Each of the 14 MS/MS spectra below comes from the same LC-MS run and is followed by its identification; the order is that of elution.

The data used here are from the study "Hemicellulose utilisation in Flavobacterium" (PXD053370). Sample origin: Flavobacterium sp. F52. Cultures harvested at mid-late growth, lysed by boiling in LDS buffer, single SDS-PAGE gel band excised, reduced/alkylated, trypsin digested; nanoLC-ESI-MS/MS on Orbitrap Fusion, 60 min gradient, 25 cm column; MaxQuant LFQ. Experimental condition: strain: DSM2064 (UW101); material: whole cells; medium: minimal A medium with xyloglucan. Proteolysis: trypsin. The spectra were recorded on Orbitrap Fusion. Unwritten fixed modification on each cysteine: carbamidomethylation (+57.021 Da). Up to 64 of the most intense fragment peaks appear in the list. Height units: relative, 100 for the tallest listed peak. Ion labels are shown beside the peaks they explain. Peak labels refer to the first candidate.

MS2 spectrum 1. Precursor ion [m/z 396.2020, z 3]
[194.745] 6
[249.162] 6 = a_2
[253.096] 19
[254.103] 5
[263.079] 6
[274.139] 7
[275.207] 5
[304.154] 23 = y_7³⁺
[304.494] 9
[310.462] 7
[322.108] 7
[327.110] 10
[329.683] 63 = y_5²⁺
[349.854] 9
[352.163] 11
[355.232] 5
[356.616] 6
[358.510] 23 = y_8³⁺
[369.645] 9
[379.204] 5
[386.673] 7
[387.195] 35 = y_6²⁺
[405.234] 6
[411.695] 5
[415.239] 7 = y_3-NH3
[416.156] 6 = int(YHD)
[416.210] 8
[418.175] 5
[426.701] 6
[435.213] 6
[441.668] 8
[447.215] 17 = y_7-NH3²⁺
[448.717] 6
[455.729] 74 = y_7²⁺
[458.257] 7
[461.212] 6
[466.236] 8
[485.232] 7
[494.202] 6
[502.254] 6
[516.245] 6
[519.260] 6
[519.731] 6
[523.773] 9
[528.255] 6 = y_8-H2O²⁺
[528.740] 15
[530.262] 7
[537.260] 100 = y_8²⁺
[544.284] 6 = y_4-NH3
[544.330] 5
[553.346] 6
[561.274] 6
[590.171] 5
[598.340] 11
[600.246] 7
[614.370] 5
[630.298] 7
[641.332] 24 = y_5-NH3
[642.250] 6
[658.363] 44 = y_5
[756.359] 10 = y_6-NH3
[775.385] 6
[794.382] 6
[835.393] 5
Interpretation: IYHDPETRR
Posterior probability: 99%
Mods: none | Calculated mass: 1185.5891 Da | Explained intensity: 56% | Order not shown by the fragments: P5-R9

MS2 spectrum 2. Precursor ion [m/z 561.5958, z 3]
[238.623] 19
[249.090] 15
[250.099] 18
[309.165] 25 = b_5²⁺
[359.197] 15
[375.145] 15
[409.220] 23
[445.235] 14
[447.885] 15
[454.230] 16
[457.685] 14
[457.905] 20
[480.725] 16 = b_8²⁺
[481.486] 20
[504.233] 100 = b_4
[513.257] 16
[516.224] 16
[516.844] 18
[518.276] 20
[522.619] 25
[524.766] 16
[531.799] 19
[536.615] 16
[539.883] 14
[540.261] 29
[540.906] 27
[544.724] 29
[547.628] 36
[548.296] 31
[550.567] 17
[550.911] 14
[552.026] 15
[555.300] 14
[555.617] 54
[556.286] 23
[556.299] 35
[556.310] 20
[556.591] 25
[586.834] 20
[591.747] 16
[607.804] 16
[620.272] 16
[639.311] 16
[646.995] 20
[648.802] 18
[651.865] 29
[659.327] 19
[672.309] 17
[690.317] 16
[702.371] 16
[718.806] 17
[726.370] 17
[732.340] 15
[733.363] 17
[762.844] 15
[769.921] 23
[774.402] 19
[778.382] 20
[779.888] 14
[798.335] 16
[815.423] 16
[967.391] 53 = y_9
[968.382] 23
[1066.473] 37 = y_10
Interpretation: HQTHIVEDEM[+15.9949]TGAAK
Posterior probability: 90%
Mods: oxidation on M10 | Calculated mass: 1681.7730 Da | Explained intensity: 16% | Order not shown by the fragments: H1-H4, E7-D8, E9-K15

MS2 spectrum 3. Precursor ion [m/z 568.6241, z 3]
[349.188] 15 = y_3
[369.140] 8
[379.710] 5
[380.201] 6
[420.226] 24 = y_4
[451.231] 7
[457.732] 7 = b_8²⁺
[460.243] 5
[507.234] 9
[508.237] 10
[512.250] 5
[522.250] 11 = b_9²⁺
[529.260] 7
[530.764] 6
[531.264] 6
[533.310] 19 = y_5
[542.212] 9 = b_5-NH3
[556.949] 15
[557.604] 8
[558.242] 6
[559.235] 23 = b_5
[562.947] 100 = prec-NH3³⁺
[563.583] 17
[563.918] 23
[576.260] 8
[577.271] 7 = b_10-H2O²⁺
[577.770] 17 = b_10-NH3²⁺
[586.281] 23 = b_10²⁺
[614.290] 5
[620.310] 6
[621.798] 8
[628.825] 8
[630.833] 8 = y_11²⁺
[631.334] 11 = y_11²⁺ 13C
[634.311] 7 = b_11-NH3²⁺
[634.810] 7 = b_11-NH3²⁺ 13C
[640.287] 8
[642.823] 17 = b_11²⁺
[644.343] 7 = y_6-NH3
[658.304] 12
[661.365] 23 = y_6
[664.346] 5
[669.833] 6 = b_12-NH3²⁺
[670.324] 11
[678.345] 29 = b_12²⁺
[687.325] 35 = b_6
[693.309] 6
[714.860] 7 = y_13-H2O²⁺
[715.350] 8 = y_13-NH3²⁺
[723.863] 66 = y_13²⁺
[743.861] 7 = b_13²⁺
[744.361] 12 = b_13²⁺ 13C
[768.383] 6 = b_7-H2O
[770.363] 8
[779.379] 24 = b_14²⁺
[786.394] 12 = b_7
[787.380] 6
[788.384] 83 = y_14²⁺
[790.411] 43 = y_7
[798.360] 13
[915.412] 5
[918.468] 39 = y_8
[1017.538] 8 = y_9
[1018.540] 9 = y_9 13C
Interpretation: KEGEDKVQEQIAMAK
Posterior probability: 99%
Mods: none | Calculated mass: 1702.8560 Da | Explained intensity: 74% | Order not shown by the fragments: G3-E4

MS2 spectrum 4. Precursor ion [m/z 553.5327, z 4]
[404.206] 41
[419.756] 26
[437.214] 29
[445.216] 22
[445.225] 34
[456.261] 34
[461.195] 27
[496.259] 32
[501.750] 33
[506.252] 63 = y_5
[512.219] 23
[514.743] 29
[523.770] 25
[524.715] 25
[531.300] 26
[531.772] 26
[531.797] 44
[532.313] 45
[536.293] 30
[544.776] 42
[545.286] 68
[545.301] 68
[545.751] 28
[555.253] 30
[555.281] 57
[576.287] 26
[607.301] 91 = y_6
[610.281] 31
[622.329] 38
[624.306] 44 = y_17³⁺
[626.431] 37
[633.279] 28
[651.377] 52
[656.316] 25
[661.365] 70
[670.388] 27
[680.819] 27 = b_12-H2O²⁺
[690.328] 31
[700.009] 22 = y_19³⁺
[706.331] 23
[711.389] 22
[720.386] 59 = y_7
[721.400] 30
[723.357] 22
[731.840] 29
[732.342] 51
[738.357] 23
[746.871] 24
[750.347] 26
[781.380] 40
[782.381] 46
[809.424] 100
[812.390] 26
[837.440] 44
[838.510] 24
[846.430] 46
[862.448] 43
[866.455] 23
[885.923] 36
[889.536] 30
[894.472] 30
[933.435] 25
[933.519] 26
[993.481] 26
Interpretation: ILNTFNHENHGTLITSNSAK
Posterior probability: 90%
Mods: none | Calculated mass: 2210.1080 Da | Explained intensity: 13% | Order not shown by the fragments: L2-N3, T4-L13, S16-K20

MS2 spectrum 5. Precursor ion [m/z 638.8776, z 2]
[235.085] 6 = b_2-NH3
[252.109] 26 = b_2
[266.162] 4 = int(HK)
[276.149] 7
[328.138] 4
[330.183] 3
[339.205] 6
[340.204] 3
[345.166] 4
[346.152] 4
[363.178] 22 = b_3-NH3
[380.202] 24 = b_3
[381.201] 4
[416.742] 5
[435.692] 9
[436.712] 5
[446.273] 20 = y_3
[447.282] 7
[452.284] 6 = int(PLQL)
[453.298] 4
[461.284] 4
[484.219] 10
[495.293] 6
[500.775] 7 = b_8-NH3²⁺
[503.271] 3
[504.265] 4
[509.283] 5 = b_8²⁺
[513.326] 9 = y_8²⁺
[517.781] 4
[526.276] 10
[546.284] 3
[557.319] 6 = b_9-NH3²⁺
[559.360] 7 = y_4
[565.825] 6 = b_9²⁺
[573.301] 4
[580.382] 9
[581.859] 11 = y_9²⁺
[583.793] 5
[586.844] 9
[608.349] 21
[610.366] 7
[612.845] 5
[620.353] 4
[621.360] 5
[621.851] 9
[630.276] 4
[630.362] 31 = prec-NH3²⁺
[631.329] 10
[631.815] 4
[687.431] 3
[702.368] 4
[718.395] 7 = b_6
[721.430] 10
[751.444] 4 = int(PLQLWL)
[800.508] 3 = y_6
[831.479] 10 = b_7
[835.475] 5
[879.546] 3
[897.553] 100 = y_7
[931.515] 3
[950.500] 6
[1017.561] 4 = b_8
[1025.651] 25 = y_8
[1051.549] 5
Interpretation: NHKPLQLWLK
Posterior probability: 99%
Mods: none | Calculated mass: 1275.7452 Da | Explained intensity: 59% | Order not shown by the fragments: L5-Q6

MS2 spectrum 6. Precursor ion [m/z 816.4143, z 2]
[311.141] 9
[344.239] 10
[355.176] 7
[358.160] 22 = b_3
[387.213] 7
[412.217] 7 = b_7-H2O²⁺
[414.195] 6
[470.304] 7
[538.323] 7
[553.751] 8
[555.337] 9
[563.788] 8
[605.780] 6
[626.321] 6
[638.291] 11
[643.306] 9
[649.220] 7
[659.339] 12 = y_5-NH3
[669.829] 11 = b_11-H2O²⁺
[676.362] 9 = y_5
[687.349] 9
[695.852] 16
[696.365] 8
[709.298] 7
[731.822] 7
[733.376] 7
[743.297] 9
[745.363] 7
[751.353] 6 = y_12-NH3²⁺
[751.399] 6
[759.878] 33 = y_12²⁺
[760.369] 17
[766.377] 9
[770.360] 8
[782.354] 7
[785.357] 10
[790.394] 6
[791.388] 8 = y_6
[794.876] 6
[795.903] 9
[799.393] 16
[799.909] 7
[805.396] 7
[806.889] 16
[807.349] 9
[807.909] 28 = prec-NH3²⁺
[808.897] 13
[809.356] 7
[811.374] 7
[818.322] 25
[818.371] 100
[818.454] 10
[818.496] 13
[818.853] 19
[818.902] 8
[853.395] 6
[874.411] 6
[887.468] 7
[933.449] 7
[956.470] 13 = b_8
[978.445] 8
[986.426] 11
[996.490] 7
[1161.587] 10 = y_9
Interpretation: IEDLQNKDLTWEK
Posterior probability: 90%
Mods: none | Calculated mass: 1630.8203 Da | Explained intensity: 21% | Order not shown by the fragments: E2-D3, Q5-K7, L9-K13

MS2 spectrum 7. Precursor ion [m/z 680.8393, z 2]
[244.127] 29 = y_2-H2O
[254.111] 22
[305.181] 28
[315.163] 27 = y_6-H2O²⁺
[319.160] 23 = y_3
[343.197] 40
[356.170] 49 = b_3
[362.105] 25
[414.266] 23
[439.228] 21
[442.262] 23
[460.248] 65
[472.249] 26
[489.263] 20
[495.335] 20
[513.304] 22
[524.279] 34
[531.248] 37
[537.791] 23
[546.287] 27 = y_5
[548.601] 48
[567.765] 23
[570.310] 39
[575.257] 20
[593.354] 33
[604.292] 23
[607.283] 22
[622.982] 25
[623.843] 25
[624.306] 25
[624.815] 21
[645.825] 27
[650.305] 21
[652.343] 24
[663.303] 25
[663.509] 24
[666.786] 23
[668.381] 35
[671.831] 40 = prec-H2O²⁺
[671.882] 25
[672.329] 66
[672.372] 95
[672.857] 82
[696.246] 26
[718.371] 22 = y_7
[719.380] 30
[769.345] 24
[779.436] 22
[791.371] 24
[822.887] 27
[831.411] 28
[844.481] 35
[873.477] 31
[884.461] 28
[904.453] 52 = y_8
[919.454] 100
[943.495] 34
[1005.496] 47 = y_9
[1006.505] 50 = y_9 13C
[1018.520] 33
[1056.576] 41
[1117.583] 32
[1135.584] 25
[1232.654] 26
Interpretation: AHFTWATQVGDK
Posterior probability: 90%
Mods: none | Calculated mass: 1359.6571 Da | Explained intensity: 17% | Order not shown by the fragments: A1-F3, A6-T7, Q8-V9, G10-K12
Likely co-fragmented peptide: DKVVALMDDLNK (2+, m/z 680.86): 343.197 [b_3], 442.262 [b_4], 489.263 [y_4], 513.304 [b_5], 604.292 [y_5], 919.454 [y_8], 1018.520 [y_9], 1117.583 [y_10]

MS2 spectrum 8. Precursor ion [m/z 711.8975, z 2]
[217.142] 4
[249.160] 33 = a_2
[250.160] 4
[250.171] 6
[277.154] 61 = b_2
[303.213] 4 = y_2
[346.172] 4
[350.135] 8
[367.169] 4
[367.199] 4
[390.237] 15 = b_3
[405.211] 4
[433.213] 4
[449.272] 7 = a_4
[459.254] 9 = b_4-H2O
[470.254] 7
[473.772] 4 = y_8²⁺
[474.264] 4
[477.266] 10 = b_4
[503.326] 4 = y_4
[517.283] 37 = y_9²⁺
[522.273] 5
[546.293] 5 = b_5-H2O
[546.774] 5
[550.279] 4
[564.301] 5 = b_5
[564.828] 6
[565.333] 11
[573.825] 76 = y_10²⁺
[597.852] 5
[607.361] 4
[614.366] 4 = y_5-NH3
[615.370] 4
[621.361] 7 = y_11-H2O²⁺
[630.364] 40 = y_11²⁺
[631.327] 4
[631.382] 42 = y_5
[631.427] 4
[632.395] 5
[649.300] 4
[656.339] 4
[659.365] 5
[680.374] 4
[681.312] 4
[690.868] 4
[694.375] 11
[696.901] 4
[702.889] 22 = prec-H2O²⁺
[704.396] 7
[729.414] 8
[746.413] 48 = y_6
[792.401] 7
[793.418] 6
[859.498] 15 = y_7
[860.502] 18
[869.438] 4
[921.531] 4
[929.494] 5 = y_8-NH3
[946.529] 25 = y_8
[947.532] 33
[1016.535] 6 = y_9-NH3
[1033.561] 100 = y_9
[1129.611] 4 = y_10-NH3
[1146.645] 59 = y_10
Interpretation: YLLSSLDQSLKR
Posterior probability: 99%
Mods: none | Calculated mass: 1421.7878 Da | Explained intensity: 73% | Order not shown by the fragments: S9-L10, K11-R12

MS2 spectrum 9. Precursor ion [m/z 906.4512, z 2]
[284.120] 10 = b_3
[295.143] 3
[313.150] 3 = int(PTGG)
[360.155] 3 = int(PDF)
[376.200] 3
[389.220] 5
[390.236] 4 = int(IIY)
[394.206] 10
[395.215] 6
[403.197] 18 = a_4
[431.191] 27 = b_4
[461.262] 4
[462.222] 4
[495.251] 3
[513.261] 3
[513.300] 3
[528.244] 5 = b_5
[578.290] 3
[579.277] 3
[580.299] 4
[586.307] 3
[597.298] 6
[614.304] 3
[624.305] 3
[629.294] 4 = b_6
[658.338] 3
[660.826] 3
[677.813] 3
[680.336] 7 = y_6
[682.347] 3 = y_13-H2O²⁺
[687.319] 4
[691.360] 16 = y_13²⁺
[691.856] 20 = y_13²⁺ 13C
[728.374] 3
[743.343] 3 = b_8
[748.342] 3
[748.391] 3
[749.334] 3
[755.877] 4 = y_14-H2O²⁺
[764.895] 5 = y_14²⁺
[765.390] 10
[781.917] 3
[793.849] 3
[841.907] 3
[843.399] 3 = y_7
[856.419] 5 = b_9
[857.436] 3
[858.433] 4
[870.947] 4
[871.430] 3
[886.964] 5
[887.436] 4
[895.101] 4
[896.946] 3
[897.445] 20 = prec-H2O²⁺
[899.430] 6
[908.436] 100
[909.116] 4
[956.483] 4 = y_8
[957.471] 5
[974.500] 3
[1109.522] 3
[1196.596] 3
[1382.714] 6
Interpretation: APDFPTGGIIYGYEGVR
Posterior probability: 99%
Mods: none | Calculated mass: 1810.8890 Da | Explained intensity: 38% | Order not shown by the fragments: A1-D3, G12-R17

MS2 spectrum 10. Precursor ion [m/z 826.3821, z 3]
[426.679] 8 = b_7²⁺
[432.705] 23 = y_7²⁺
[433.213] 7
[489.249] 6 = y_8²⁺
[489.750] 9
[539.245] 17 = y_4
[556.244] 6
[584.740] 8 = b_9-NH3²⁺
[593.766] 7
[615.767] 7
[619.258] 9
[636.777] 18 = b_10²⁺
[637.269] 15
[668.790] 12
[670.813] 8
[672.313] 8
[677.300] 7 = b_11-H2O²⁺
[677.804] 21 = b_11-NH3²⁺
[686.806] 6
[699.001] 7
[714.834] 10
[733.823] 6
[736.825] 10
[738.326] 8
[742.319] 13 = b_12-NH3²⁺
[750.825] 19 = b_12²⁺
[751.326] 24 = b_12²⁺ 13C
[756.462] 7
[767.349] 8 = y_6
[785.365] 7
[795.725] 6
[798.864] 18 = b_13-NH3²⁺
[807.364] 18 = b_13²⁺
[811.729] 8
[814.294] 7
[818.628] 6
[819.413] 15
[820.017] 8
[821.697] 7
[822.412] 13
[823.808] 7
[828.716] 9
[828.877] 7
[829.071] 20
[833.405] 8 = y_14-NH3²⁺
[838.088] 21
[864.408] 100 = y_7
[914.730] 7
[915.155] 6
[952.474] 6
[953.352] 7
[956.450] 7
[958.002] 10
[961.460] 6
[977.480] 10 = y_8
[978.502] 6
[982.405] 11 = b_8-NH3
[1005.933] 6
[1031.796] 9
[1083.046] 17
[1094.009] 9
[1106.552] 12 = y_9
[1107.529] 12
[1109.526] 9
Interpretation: EYKENMGFWSVELPEVDYNK
Posterior probability: 90%
Mods: none | Calculated mass: 2476.1257 Da | Explained intensity: 46% | Order not shown by the fragments: E1-G7, F8-S10, E15-V16, D17-K20

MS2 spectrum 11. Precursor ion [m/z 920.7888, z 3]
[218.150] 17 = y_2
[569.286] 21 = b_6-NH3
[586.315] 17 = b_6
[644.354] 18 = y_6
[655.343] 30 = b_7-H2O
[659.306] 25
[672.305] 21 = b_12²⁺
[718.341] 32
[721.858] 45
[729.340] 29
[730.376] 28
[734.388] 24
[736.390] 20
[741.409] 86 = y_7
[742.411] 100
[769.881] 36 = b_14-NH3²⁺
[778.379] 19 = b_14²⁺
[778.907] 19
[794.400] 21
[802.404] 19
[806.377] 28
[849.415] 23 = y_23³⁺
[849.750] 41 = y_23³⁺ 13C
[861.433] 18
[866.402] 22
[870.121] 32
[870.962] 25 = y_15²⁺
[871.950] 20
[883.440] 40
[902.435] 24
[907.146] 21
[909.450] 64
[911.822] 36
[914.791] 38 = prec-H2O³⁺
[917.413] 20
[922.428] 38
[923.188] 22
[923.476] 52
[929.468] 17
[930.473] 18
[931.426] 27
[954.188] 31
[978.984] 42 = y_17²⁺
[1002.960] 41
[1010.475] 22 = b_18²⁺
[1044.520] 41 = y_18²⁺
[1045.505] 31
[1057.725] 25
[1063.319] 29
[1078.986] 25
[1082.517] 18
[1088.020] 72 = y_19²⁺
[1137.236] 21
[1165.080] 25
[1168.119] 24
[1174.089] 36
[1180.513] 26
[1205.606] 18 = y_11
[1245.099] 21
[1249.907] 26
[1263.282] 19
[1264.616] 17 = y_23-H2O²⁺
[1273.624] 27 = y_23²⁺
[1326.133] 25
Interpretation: LTNSGLSMTDWHLVTDTFPPLTDAK
Posterior probability: 90%
Mods: none | Calculated mass: 2759.3476 Da | Explained intensity: 33% | Order not shown by the fragments: L1-T2, N3-L6, T9-D10, W11-H12, L13-V14, T15-F18, P20-D23, A24-K25

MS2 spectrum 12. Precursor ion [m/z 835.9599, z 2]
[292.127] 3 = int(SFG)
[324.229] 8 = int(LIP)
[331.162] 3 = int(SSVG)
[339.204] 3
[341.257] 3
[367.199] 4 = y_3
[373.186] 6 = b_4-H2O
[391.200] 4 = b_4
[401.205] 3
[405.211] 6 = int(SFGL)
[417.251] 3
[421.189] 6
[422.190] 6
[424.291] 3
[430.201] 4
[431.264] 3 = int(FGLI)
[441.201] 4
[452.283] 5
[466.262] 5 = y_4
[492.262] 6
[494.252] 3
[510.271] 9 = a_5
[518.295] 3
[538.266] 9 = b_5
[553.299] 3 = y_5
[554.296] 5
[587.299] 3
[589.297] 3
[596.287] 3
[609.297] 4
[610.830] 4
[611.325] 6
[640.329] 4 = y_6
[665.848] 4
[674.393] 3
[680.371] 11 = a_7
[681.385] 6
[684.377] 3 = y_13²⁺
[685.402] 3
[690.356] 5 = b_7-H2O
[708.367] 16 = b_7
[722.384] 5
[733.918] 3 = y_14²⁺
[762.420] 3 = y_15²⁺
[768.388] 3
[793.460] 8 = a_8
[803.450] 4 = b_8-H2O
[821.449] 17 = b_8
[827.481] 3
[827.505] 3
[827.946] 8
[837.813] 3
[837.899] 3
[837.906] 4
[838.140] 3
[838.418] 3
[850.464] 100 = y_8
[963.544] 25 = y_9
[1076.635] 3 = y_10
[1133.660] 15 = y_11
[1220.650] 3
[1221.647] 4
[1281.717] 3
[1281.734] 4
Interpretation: FGVSFGLIPLSSVGYK
Posterior probability: 99%
Mods: none | Calculated mass: 1669.9079 Da | Explained intensity: 65% | Order not shown by the fragments: P9-L10, G14-K16

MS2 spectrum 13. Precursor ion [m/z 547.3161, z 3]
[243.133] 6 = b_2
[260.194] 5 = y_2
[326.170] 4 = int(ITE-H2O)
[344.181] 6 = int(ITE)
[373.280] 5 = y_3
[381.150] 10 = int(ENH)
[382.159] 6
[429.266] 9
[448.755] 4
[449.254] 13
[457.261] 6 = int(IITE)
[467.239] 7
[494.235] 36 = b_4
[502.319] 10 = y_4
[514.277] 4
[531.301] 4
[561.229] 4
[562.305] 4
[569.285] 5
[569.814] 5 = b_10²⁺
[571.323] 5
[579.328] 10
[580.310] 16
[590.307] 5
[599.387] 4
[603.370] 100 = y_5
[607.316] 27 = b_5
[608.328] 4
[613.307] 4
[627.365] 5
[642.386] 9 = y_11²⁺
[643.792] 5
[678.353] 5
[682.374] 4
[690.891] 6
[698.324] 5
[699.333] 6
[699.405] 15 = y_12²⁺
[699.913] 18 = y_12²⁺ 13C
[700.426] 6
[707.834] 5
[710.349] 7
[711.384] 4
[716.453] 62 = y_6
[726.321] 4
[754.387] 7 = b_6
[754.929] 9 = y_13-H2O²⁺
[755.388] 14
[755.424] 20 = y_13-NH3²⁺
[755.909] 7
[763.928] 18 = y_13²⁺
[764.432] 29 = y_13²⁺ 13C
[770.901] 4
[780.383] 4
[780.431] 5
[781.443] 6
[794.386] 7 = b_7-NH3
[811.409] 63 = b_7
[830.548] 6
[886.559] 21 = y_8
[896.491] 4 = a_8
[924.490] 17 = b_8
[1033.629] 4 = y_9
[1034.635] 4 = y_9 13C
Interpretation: IENHIFGIITELLK
Posterior probability: 99%
Mods: none | Calculated mass: 1638.9345 Da | Explained intensity: 71% | Order not shown by the fragments: L13-K14

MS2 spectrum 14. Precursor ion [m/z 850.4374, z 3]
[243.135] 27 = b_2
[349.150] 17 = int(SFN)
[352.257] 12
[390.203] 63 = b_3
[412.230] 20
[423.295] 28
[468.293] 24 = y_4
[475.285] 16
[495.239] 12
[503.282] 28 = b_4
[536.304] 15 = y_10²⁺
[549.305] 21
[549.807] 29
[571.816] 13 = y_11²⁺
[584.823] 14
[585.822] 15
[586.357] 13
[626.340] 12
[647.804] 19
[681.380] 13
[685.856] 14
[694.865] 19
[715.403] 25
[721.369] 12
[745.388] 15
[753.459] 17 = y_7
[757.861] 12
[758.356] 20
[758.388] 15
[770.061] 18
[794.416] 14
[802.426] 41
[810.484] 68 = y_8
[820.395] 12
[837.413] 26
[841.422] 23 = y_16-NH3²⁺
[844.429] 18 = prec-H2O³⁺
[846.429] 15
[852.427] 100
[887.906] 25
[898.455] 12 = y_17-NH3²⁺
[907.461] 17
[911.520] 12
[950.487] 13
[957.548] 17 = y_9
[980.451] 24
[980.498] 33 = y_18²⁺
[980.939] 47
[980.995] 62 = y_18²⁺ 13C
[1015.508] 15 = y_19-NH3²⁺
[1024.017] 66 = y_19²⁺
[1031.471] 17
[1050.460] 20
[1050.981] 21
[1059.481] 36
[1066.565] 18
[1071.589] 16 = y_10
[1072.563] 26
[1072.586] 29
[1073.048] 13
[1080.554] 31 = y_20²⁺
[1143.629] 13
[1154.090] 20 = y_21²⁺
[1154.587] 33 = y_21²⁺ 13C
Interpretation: IEFLSFNEANELANFGATILHAK
Posterior probability: 90%
Mods: none | Calculated mass: 2548.2962 Da | Explained intensity: 40% | Order not shown by the fragments: I1-E2, F6-L12, A17-I19, L20-K23